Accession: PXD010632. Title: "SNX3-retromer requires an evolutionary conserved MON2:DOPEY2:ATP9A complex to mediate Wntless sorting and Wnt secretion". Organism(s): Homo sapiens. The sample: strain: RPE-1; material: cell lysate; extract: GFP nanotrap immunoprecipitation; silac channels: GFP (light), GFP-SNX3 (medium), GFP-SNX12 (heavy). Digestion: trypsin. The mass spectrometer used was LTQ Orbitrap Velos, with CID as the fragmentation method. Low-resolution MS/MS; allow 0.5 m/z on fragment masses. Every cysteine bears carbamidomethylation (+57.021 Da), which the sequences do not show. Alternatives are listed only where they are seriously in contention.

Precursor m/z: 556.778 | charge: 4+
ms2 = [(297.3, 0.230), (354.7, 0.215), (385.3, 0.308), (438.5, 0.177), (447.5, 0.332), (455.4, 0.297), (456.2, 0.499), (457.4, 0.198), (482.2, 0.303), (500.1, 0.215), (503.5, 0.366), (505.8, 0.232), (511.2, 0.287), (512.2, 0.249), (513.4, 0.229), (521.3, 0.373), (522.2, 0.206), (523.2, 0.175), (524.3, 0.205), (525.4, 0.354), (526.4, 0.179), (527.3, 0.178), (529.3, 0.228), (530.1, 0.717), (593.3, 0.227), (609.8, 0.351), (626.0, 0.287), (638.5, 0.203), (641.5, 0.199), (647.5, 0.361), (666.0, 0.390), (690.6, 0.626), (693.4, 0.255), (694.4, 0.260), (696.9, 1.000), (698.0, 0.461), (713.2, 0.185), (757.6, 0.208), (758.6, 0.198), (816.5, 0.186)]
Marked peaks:
mz,ion
354.7,y6²⁺
385.3,y3
456.2,y4
457.4,y4 iso1
593.3,y5
647.5,y12²⁺
666.0,b12²⁺
693.4,b6
694.4,b13²⁺
696.9,y19³⁺
816.5,b15²⁺
Proposed peptide: K[Label:13C(6)15N(2)]GWLSLHTGNLDGEDHAAER[Label:13C(6)15N(4)]
Conf.: 99%
Modifications: a heavy SILAC label on K1 and a heavy SILAC label on R20
Elemental formula: C82[13C]12H144N24[15N]6O32
Share of listed intensity explained: 32%
Bond coverage: 9 of 19
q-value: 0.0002
Protein: Small ribosomal subunit protein uS3m (MRPS24, Q96EL2)